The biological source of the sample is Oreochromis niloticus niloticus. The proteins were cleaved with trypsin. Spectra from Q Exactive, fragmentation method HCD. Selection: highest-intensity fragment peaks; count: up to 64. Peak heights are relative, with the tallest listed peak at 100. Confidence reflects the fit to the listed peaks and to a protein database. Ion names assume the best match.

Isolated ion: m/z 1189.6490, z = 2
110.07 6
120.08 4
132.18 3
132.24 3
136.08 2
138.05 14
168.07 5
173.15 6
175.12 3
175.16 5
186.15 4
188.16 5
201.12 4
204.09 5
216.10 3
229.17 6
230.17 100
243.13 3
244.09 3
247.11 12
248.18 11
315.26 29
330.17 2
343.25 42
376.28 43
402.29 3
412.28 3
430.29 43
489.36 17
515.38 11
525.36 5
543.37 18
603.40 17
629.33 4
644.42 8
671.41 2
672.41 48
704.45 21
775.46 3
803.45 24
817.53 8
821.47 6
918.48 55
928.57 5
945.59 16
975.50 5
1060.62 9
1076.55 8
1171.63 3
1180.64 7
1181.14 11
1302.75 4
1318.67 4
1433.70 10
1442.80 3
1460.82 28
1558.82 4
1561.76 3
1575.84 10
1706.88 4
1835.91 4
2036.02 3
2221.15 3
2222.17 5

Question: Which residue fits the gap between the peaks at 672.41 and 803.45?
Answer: With a residue mass of 131.04, methionine (M) matches the gap of 131.04.

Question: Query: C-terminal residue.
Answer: It is lysine (K).

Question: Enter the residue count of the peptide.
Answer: A total of 17 residues.

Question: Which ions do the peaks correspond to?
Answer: tag ion at 230.17, b6 at 918.48, b4 at 672.41, y1 at 376.28, b2 at 430.29, b1 at 343.25, a1 at 315.26, y11 at 1460.82, b5 at 803.45, y4 at 704.45, b3 at 543.37, y3 at 603.40, y2 at 489.36, y6 at 945.59, a3 at 515.38, parent-NH3^2+ at 1181.14, b11 at 1433.70, y12 at 1575.84, y7 at 1060.62, y5 at 817.53, b8 at 1076.55, a4 at 644.42, parent-H2O^2+ at 1180.64, y6-NH3 at 928.57, b3-H2O at 525.36, b7 at 975.50, SI internal at 201.12, y12-NH3 at 1558.82, y14 at 1835.91, y9 at 1302.75, b10 at 1318.67, y13 at 1706.88, b9-H2O at 1171.63, y11-H2O at 1442.80, y16 at 2036.02, DQ internal at 244.09, IE internal at 243.13, a5 at 775.46, a2 at 402.29, b2-H2O at 412.28, TN internal at 216.10, b12 at 1561.76, SIE internal at 330.17

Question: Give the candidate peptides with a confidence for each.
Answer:
1) [+229.1629]-ISIEMN[+0.9840]GTLEDQLTNLK[+229.1629]	almost certain, 99%

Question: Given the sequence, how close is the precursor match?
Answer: theoretical_mz=1189.6481; error=+0.8 ppm.

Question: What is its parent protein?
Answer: Actinin alpha 4 (ACTN4, A0A669F440), residues 663 to 679.

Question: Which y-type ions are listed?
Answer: y1, y2, y3, y4, y5, y6, y7, y9, y11, y12, y13, y14 and y16.

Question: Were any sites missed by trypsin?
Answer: No site was missed.